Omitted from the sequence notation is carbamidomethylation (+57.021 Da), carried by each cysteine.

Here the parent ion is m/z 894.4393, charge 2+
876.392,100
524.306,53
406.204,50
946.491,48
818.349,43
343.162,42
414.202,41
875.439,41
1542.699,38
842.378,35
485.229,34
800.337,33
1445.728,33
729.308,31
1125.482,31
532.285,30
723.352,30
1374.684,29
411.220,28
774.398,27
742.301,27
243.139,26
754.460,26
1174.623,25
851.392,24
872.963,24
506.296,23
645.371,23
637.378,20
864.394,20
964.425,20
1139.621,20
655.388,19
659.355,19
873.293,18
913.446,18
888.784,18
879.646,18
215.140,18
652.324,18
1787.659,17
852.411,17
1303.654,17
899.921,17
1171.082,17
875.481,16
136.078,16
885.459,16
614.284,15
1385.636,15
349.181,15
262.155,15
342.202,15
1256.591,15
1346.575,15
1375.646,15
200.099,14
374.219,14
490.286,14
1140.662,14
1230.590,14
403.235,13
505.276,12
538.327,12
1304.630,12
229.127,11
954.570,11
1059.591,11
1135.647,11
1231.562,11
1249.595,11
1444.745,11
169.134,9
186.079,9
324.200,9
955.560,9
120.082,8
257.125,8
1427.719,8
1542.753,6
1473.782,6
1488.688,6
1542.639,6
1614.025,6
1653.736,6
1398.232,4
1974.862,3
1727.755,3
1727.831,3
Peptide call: [+42.0106]-TAQAAEDLATELEQQK
Certainty: 0.99
Formula: C74H122N20O31; Error: +3.1 ppm; Intensity explained: 28%; Bonds covered: 10 of 15; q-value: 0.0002; Observed mass: 1786.864 Da; Residues whose order the peaks leave open: T1-Q3, E11-L12, Q14-K16
Fragment assignments: 343.162 is b3; 403.235 is y3; 414.202 is b4; 485.229 is b5; 614.284 is b6; 652.324 is y11++; 723.352 is y13++; 729.308 is b7; 774.398 is y6; 842.378 is b8; 875.439 is y7; 946.491 is y8; 1256.591 is b12; 1303.654 is y11; 1374.684 is y12; 1385.636 is b13; 1427.719 is y13-H2O; 1445.728 is y13

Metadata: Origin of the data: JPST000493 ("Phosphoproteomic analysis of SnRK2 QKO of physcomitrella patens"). Recorded for this sample: organism: Physcomitrella patens. The sample was digested using trypsin. Instrument used: TripleTOF 5600.